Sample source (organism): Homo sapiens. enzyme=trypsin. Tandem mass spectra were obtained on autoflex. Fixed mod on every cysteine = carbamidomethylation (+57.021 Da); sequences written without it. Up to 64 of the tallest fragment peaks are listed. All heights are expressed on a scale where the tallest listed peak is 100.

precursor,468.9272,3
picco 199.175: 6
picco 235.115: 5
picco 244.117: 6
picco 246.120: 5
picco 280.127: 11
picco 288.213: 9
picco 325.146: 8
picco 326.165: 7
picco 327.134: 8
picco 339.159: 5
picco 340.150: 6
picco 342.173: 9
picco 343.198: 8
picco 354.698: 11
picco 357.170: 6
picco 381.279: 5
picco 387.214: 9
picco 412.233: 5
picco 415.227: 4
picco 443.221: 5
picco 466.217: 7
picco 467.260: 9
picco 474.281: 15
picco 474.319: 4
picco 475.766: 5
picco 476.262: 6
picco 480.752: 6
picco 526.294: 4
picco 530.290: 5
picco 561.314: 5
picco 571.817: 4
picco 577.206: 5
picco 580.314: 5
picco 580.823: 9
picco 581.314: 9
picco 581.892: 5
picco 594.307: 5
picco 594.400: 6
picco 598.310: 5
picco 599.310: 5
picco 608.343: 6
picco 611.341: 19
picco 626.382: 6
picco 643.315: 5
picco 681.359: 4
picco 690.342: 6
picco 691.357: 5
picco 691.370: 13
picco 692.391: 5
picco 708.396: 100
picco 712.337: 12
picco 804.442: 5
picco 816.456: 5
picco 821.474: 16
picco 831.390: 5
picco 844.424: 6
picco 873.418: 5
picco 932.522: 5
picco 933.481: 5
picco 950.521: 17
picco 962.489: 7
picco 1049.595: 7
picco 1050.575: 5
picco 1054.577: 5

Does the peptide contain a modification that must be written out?
No, none to report.

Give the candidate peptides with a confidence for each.
LNQVELPHWLR (confidence 99%)

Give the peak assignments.
354.698  y5^2+
474.281  y3
475.766  y7^2+
580.314  y9-H2O^2+
580.823  y9-NH3^2+
594.307  y4-NH3
611.341  y4
691.370  y5-NH3
708.396  y5
804.442  y6-NH3
821.474  y6
932.522  y7-H2O
933.481  y7-NH3
950.521  y7
1049.595  y8

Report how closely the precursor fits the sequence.
The theoretical value, m/z 468.9297, yields a relative error of -5.4 ppm.

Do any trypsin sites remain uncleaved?
Zero.

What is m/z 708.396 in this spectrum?
At m/z 708.396 the ion is y5, which denotes the last 5 residues (PHWLR), charge 1+.

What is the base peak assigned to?
The ion at m/z 708.396 is y5, corresponding to the last 5 residues (PHWLR), charge 1+.